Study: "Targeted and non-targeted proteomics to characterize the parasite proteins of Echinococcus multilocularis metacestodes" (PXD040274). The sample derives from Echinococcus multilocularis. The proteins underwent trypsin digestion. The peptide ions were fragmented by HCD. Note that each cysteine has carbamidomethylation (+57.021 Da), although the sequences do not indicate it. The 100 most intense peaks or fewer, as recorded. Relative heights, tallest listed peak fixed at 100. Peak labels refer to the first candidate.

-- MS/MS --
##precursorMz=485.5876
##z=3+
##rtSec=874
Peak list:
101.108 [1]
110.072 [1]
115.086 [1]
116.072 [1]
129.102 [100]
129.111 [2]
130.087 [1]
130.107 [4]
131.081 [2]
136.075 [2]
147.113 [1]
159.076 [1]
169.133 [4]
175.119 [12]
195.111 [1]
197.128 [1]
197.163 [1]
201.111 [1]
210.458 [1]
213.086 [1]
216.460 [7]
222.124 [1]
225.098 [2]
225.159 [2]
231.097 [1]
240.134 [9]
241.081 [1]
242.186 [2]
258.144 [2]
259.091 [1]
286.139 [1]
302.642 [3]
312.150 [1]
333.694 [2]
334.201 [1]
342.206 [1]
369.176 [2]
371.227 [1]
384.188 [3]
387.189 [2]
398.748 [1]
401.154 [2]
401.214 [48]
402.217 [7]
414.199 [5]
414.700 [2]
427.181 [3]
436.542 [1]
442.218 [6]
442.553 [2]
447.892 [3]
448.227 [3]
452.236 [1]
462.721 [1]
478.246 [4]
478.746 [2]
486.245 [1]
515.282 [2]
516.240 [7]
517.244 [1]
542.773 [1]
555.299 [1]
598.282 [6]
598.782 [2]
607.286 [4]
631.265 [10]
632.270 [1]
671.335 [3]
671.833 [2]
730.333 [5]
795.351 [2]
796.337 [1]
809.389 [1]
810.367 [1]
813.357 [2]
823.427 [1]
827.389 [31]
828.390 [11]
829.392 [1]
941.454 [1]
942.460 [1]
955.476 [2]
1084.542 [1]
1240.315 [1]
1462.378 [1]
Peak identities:
175.119 y1
401.214 y3
201.111 y3^2
516.240 y4
631.265 y5
730.333 y6
827.389 y7
414.199 y7^2
955.476 y8
478.246 y8^2
607.286 y10^2
671.335 y11^2
447.892 y11^3
242.186 b2
371.227 b3
384.188 y3-NH3
810.367 y7-NH3
598.282 y10-H2O^2
225.159 b2-NH3
169.133 int. PV-CO
197.128 int. PV
213.086 int. DP
231.097 int. EE-CO
240.134 int. KE-H2O
241.081 int. EE-H2O
258.144 int. KE
259.091 int. EE
369.176 int. KEE-H2O
387.189 int. KEE
427.181 int. PVDD
515.282 int. KEEK
101.108 imm(K)
402.217 y3+i
414.700 y7^2+i
448.227 y11^3+i
478.746 y8^2+i
517.244 y4+i
598.782 y10-H2O^2+i
632.270 y5+i
671.833 y11^2+i
828.390 y7+i
829.392 y7+2i
Suggested sequence: LKEEKPVDDPER [almost certain, 99%]
Mods: none | Elemental formula: C62H103N17O23 | Theoretical neutral mass: 1453.7413 Da | Precursor error: -0.2 ppm | Bond coverage: 10 of 11 | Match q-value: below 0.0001 | Protein: T-complex protein 1 subunit alpha (EmuJ_000826700, A0A068YEM2) | Protein positions: 537-548 | Species: Echinococcus multilocularis